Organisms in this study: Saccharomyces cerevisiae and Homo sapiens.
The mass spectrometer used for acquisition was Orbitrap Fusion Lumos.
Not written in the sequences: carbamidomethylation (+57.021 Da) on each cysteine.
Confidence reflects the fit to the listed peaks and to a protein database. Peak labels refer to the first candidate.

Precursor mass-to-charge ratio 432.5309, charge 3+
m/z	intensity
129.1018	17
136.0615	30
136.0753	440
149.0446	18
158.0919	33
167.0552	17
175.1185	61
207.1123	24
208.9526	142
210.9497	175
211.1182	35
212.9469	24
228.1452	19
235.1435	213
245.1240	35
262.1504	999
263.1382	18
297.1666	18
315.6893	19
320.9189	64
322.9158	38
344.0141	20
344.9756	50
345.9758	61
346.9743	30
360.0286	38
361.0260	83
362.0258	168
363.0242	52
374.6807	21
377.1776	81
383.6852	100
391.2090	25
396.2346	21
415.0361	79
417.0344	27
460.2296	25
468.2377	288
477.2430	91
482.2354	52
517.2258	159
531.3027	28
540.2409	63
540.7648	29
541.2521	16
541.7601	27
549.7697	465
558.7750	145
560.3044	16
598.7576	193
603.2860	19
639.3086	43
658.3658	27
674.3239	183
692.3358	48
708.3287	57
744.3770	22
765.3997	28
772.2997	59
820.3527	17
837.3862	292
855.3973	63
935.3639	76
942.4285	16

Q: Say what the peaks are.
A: immonium Y = 136.08 | y1-NH3 = 158.09 | y1 = 175.12 | int(AR) = 228.15 | a2 = 235.14 | y2 = 262.15 | b2 = 263.14 | y3 = 377.18 | int(YAR) = 391.21 | y8-H3PO4++ = 468.24 | y8++ = 517.23 | y4 = 540.24 | y4 isotope = 541.25 | y9-H3PO4++ = 549.77 | y9++ = 598.76 | y5 = 639.31 | b6-H3PO4 = 658.37 | y6-H3PO4 = 708.33

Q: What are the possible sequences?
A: VYARS[Phospho]VYDSR
Probability correct: 0.99

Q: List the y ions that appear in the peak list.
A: y1, y2, y3, y4, y5, y8 and y9.